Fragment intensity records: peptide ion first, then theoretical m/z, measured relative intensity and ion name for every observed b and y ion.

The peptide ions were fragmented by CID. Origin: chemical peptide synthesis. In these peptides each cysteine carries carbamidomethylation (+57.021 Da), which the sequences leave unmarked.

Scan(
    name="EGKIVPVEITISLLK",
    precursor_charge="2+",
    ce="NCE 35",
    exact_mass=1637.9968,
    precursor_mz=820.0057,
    peakList=[(315.1663,0.03,"b3"),(428.2504,0.07,"b4"),(460.3130,0.01,"y4"),(527.3188,0.20,"b5"),(674.4447,0.02,"y6"),(726.9736,0.06,"y13^2+"),(755.4844,0.04,"y14^2+"),(787.5287,0.04,"y7"),(916.5714,0.03,"y8"),(1015.6398,0.02,"y9"),(1112.6925,1.00,"y10"),(1211.7610,0.25,"y11"),(1324.8450,0.10,"y12"),(1379.8145,0.01,"b13"),(1492.8986,0.01,"b14")]
)

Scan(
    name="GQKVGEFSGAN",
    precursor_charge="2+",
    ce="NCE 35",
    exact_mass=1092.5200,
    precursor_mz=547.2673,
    peakList=[(186.0873,0.05,"b2"),(204.0979,0.05,"y2"),(261.1194,0.06,"y3"),(314.1823,0.09,"b3"),(348.1514,0.17,"y4"),(413.2507,0.34,"b4"),(445.7220,0.03,"b9^2+"),(454.7273,0.04,"y9^2+"),(470.2722,0.07,"b5"),(481.2405,0.37,"b10^2+"),(495.2198,0.29,"y5"),(599.3148,0.33,"b6"),(624.2624,0.05,"y6"),(681.2839,0.25,"y7"),(746.3832,0.32,"b7"),(780.3522,0.26,"y8"),(833.4152,0.26,"b8"),(890.4366,0.15,"b9"),(908.4472,0.16,"y9"),(961.4738,1.00,"b10")]
)

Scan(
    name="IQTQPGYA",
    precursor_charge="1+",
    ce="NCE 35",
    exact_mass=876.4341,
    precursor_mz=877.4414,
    peakList=[(253.1183,0.02,"y2"),(343.1976,0.05,"b3"),(407.1925,1.00,"y4"),(471.2562,0.38,"b4"),(535.2511,0.08,"y5"),(568.3090,0.02,"b5"),(625.3304,0.08,"b6"),(636.2988,0.19,"y6"),(764.3574,0.02,"y7"),(788.3937,0.99,"b7")]
)

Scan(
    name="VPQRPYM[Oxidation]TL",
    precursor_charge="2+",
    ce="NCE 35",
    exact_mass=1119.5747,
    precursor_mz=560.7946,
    peakList=[(197.1284,0.02,"b2"),(233.1496,0.05,"y2"),(380.1850,0.01,"y3"),(444.7234,0.09,"b7^2+"),(462.7340,0.01,"y7^2+"),(481.2881,0.18,"b4"),(495.2473,0.17,"b8^2+"),(511.2604,1.00,"y8^2+"),(543.2483,0.03,"y4"),(640.3011,0.10,"y5"),(741.4042,0.04,"b6"),(796.4022,0.07,"y6"),(888.4396,0.08,"b7"),(924.4608,0.09,"y7"),(1021.5135,0.03,"y8")]
)

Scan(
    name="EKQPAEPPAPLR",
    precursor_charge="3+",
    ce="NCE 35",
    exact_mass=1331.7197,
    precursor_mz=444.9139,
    peakList=[(277.6503,0.02,"b5^2+"),(325.7029,1.00,"y6^2+"),(342.1716,0.01,"b6^2+"),(385.2558,0.02,"y3"),(390.2242,0.02,"y7^2+"),(390.6980,0.02,"b7^2+"),(425.7427,0.03,"y8^2+"),(439.2243,0.02,"b8^2+"),(474.7429,0.02,"b9^2+"),(538.2984,0.02,"y10^2+"),(553.3456,0.09,"y5"),(554.2933,0.03,"b5"),(602.3458,0.02,"y11^2+"),(650.3984,0.08,"y6"),(683.3359,0.07,"b6")]
)

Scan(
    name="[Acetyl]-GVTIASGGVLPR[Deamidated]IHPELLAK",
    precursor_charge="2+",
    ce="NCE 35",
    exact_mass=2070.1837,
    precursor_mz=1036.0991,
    peakList=[(300.1554,0.02,"b3"),(413.2395,0.18,"b4"),(484.2766,0.19,"b5"),(571.3086,0.05,"b6"),(573.3607,0.02,"y5"),(576.3246,0.06,"b12^2+"),(628.3301,0.12,"b7"),(632.8666,0.01,"b13^2+"),(644.3928,0.04,"y11^2+"),(670.4134,0.34,"y6"),(685.3515,0.38,"b8"),(693.9270,0.08,"y12^2+"),(701.3961,0.03,"b14^2+"),(749.9225,0.13,"b15^2+"),(750.9485,0.06,"y14^2+"),(784.4199,0.35,"b9"),(794.4645,0.10,"y15^2+"),(807.4723,0.16,"y7"),(814.4437,0.08,"b16^2+"),(829.9830,0.08,"y16^2+"),(870.9858,0.15,"b17^2+"),(886.5251,0.10,"y17^2+"),(897.5040,0.18,"b10"),(920.5564,0.27,"y8"),(927.5278,0.09,"b18^2+"),(937.0489,0.22,"y18^2+"),(963.0464,0.16,"b19^2+"),(986.5831,0.12,"y19^2+"),(994.5568,0.26,"b11"),(1077.6415,0.07,"y9"),(1151.6418,0.05,"b12"),(1174.6942,1.00,"y10"),(1264.7260,0.08,"b13"),(1287.7783,0.40,"y11"),(1386.8468,0.10,"y12"),(1401.7849,0.31,"b14"),(1443.8682,0.11,"y13"),(1500.8896,0.15,"y14"),(1587.9218,0.12,"y15"),(1627.8802,0.04,"b16"),(1658.9589,0.02,"y16"),(1740.9644,0.03,"b17"),(1854.0483,0.05,"b18"),(1873.0906,0.03,"y18"),(1925.0854,0.08,"b19")]
)